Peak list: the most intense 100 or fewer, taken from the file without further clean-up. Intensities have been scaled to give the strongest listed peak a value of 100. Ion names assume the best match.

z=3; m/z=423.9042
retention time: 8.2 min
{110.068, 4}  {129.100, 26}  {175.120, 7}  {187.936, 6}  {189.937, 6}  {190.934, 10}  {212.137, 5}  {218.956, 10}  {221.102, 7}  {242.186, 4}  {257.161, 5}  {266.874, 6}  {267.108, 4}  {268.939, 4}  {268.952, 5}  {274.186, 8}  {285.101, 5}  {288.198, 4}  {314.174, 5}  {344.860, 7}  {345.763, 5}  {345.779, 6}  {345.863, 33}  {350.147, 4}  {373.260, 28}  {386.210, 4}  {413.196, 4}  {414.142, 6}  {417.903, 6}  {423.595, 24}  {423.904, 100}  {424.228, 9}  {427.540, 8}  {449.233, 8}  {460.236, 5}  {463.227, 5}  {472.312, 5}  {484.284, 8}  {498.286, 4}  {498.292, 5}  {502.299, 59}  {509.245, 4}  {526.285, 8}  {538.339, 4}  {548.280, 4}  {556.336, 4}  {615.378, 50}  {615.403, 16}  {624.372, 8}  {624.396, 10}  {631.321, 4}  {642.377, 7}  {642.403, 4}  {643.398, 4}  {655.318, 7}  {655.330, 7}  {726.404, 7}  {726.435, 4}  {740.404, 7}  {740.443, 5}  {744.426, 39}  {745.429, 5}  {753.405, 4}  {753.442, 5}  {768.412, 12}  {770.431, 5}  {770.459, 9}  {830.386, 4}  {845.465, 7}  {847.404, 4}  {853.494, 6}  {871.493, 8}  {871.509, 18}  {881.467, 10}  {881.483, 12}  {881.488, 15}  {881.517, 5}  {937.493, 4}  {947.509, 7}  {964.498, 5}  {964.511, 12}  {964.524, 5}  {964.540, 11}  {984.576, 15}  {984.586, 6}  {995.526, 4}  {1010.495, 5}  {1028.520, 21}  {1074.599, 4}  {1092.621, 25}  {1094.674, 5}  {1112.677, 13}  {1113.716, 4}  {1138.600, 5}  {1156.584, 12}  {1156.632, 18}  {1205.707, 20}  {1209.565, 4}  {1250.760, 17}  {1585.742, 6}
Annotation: 175.120 y1 +R | 274.186 y2 +V | 373.260 y3 +V | 502.299 y4 +E | 615.378 y5 +L | 744.426 y6 +E | 881.483 y7 +H | 1028.520 y8 +M[+15.9949] | 1156.632 y9 +K | 386.210 y9^3+ | 242.186 b2 +LK | 526.285 b4 +M[+15.9949]H | 655.318 b5 +E | 768.412 b6 +L | 449.233 b7^2+ +E | 257.161 y2-NH3 | 484.284 y4-H2O | 726.404 y6-H2O | 964.524 y8-CH4SO | 1010.495 y8-H2O | 1092.621 y9-CH4SO | 1138.600 y9-H2O | 509.245 b4-NH3 | 498.286 a4 | 417.903 p-H2O^3+ | 423.904 p^3+ | 413.196 int KM[+15.9949]H | 414.142 int M[+15.9949]HE | 745.429 y6 isotope
Plausible peptides:
* LKM[+15.9949]HELEVVR | very strong, 99%
PTMs: oxidation on M3; Elemental formula: C55H96N16O16S; Monoisotopic mass: 1268.6911 Da; Mass error: -0.3 ppm; Explained intensity: 46%; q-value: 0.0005; Neutral mass: 1268.691 Da; Residues the ladder does not order: none

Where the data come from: The proteins had been digested by trypsin. The instrument was Q Exactive HF.